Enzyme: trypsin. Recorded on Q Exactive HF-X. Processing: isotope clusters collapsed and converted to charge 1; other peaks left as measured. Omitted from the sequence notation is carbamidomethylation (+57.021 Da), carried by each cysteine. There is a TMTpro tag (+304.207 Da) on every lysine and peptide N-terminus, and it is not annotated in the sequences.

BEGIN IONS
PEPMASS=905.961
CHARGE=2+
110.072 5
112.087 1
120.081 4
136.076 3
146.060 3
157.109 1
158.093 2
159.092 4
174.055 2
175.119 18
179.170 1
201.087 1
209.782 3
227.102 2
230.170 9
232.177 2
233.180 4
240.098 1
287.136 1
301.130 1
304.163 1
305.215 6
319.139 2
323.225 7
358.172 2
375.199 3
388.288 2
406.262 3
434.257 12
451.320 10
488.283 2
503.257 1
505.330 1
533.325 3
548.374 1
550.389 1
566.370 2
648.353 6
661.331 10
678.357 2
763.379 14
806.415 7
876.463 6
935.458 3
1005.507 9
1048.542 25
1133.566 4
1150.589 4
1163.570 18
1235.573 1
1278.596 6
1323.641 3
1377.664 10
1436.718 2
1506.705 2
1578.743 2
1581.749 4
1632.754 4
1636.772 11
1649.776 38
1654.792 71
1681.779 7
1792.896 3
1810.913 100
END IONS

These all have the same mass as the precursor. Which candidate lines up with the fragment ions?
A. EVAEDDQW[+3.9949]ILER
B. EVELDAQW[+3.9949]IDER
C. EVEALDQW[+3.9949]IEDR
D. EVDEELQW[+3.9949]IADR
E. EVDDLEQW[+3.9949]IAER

Which one? E, EVDDLEQW[+3.9949]IAER.

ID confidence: very likely, 90%
Peaks accounted for:
112.087 Imm-R-NH3
157.109 y1-H2O
158.093 y1-NH3
159.092 Imm-W
175.119 y1
287.136 y2-NH3
304.163 y2
305.215 intact tag
358.172 y3-NH3
375.199 y3
406.262 a1
434.257 b1
488.283 y4
505.330 a2
533.325 b2
648.353 b3
661.331 y5-NH3
678.357 y5
763.379 b4
806.415 y6
876.463 b5
935.458 y7
1005.507 b6
1048.542 y8
1133.566 b7
1163.570 y9
1278.596 y10
1323.641 b8
1377.664 y11
1436.718 b9
1810.913 p